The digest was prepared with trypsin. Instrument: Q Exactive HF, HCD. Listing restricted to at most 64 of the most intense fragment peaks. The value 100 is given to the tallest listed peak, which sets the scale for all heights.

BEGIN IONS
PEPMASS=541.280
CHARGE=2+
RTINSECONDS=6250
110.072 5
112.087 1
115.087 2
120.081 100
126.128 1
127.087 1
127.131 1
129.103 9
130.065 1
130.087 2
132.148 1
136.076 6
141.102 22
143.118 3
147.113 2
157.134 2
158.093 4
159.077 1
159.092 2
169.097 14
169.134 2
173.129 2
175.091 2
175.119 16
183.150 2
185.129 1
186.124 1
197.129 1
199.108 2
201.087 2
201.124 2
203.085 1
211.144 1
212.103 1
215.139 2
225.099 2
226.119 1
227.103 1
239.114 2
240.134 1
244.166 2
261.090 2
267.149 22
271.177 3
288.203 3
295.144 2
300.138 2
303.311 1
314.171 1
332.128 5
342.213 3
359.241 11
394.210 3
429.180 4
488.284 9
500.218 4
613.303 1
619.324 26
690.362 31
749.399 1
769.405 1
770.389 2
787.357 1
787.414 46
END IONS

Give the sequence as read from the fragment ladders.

Given a precursor m/z of 541.280 and a charge of 2+, the neutral mass equals 1080.545 Da.

Reading the y ions from the C-terminus, with water plus a proton (19.018) as the start:
y1 175.119: +156.101 = R
y2 288.203: +113.084 = L/I
y3 359.241: +71.038 = A
y4 488.284: +129.043 = E
y5 619.324: +131.040 = M
y6 690.362: +71.038 = A
y7 787.414: +97.052 = P
End of the y ladder to MH+: 294.14 = a gap consistent with F + F

Partial sequence: {294.14}PAMEALR. Any L could be I.

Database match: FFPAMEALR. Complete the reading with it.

FF weighs 294.137, for the gap of 294.14.
Peptide mass: 1080.543 Da (calculated).

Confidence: 99%
Fragment annotation: y1 = 175.119, y2 = 288.203, y3 = 359.241, y4 = 488.284, y5 = 619.324, y6 = 690.362, y7 = 787.414, y7++ = 394.210, b2 = 295.144, y1-NH3 = 158.093, y2-NH3 = 271.177, y3-NH3 = 342.213, y7-H2O = 769.405, y7-NH3 = 770.389, a2 = 267.149, PA-CO internal = 141.102, AL-CO internal = 157.134, PA internal = 169.097, AM-CO internal = 175.091, AL internal = 185.129, EA internal = 201.087, AM internal = 203.085, ME internal = 261.090, PAM internal = 300.138, EAL internal = 314.171, AME internal = 332.128, PAME internal = 429.180, PAMEA internal = 500.218, PAMEAL internal = 613.303, Imm-R-NH3 = 112.087, Imm-F = 120.081